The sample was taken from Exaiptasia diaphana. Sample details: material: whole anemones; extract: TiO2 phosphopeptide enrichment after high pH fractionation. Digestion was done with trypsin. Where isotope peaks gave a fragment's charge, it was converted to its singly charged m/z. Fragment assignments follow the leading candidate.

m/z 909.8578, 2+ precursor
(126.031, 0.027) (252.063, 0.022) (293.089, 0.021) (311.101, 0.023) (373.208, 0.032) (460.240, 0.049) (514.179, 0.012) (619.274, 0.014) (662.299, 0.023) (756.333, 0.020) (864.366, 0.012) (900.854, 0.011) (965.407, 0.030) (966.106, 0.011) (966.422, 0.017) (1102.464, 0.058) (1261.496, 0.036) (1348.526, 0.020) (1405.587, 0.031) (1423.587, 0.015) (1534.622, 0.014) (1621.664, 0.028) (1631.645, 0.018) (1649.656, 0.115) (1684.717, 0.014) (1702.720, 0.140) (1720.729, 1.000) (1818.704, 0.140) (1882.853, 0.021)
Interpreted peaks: 373.208 y3 +PEK, 460.240 y4 +S, 662.299 y6 +SD, 864.366 y8 +SD, 965.407 y9 +T, 1102.464 y10 +H, 1423.587 y13 +ASY, 1405.587 y13-18, 1534.622 y14-18, 1621.664 y15-98, 619.274 b6-98, 756.333 b7-98, 1261.496 b12-98, 1348.526 b13-98, 900.854 precursor-18(2+), 1818.704 precursor, 966.422 y9+i
Interpretation: VS[Phospho]EASYHTSDSDSPEK
Confidence in the match: moderate
Alternatives: VSEAS[Phospho]YHTSDSDSPEK - very weak
Localization is not certain.
Source protein: START domain-containing protein (A0A913YAM3)
Neutral mass: 1817.701 Da